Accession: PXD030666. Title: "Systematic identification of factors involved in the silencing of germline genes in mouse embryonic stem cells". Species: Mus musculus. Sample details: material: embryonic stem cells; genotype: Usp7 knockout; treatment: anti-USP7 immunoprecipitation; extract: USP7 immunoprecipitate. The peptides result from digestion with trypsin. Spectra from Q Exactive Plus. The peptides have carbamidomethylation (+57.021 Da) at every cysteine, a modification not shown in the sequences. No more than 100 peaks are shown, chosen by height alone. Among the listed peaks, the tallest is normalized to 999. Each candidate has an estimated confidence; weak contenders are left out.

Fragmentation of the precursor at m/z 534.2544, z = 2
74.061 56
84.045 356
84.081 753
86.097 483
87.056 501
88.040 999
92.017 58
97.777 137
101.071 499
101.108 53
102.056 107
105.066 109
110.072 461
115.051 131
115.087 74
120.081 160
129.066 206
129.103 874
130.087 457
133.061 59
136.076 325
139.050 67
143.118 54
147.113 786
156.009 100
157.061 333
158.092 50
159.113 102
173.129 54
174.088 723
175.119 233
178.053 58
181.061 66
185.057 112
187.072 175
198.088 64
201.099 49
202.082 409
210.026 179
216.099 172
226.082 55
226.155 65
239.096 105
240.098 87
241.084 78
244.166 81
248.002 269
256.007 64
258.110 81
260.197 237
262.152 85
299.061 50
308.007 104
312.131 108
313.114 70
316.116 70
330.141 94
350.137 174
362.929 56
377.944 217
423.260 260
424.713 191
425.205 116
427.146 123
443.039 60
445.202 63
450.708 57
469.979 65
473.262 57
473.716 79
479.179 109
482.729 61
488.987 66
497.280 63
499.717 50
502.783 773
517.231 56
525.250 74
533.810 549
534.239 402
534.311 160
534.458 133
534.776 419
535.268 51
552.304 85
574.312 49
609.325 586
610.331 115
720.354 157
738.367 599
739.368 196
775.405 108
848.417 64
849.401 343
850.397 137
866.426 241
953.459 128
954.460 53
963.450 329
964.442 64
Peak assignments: 147.113 y1, 260.197 y2, 423.260 y3, 552.304 y4, 609.325 y5, 738.367 y6, 866.426 y7, 953.459 y8, 202.082 b2, 330.141 b3, 129.103 y1-H2O, 130.087 y1-NH3, 720.354 y6-H2O, 848.417 y7-H2O, 849.401 y7-NH3, 424.713 y7-H2O++, 425.205 y7-NH3++, 185.057 b2-NH3, 312.131 b3-H2O, 313.114 b3-NH3, 87.056 a1, 174.088 a2, 525.250 precursor-H2O++, 316.116 EGE internal, 350.137 GEY internal, 479.179 EGEY internal, 84.045 Imm-E-H2O, 84.081 Imm-K-NH3, 86.097 Imm-L/I, 101.071 Imm-Q, 101.108 Imm-K, 102.056 Imm-E, 136.076 Imm-Y, 610.331 y5 iso1, 739.368 y6 iso1, 850.397 y7-NH3 iso1, 954.460 y8 iso1
Interpretation: NSQEGEYIK
Estimated confidence: firm
Mods: none | Precursor error: +1.1 ppm | Explained intensity: 53% | Cleavages seen: 8 of 8 | From protein: Echinoderm microtubule-associated protein-like 4 (Eml4, Q3UMY5) | Protein positions: 231-239 | Species: Mus musculus | Order not fixed by the main ion series: none